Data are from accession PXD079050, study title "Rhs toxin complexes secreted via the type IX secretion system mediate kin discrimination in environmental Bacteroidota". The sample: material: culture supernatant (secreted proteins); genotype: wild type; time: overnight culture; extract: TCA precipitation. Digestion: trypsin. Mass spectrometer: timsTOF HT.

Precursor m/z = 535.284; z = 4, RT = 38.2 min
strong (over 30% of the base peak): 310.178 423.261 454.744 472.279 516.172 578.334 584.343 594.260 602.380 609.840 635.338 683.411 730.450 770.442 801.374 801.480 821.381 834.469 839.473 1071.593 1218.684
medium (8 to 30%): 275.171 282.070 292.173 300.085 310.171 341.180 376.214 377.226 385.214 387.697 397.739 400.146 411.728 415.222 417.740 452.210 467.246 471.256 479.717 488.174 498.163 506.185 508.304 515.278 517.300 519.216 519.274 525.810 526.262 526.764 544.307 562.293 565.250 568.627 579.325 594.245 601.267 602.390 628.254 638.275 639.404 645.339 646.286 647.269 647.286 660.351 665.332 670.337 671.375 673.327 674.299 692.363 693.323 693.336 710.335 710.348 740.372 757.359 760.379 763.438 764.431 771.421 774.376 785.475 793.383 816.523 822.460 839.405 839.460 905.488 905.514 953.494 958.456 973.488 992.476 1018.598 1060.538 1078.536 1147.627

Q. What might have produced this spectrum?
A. VKENSNFTAELAAKYPDIK, probability 0.99

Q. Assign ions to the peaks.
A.
- 417.740: y7^2
- 452.210: b8-NH3^2
- 471.256: b4
- 472.279: y4
- 609.840: y11^2
- 635.338: y5
- 660.351: y12^2
- 763.438: y6
- 801.374: b7-H2O
- 834.469: y7
- 905.514: y8
- 973.488: b9-H2O
- 1018.598: y9
- 1147.627: y10
- 1218.684: y11

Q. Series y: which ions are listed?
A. y4, y5, y6, y7, y8, y9, y10, y11 and y12.